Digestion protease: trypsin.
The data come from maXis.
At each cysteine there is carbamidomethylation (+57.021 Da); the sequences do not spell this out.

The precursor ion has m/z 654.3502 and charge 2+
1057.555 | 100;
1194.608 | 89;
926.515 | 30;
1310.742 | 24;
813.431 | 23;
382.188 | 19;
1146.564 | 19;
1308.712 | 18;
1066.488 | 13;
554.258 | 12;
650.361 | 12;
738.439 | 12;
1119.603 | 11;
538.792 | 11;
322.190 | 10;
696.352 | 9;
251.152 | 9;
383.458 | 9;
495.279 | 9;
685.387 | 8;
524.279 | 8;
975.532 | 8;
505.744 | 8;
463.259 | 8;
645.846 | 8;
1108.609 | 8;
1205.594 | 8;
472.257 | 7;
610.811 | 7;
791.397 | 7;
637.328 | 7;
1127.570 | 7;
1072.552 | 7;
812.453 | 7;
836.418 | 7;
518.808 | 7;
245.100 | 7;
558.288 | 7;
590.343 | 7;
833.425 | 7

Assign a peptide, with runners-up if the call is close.
- LHMLQISYFR, near certain

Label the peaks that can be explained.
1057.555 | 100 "y8";
1194.608 | 89 "y9";
926.515 | 30 "y7";
1310.742 | 24 "unassigned";
813.431 | 23 "y6";
382.188 | 19 "b3";
1146.564 | 19 "unassigned";
1308.712 | 18 "unassigned";
1066.488 | 13 "unassigned";
554.258 | 12 "unassigned";
650.361 | 12 "unassigned";
738.439 | 12 "unassigned";
1119.603 | 11 "unassigned";
538.792 | 11 "unassigned";
322.190 | 10 "y2";
696.352 | 9 "unassigned";
251.152 | 9 "b2";
383.458 | 9 "unassigned";
495.279 | 9 "b4";
685.387 | 8 "unassigned";
524.279 | 8 "unassigned";
975.532 | 8 "unassigned";
505.744 | 8 "unassigned";
463.259 | 8 "unassigned";
645.846 | 8 "precursor-NH3 2+";
1108.609 | 8 "unassigned";
1205.594 | 8 "unassigned";
472.257 | 7 "unassigned";
610.811 | 7 "unassigned";
791.397 | 7 "unassigned";
637.328 | 7 "unassigned";
1127.570 | 7 "unassigned";
1072.552 | 7 "unassigned";
812.453 | 7 "unassigned";
836.418 | 7 "unassigned";
518.808 | 7 "unassigned";
245.100 | 7 "unassigned";
558.288 | 7 "b9-H2O 2+";
590.343 | 7 "unassigned";
833.425 | 7 "unassigned"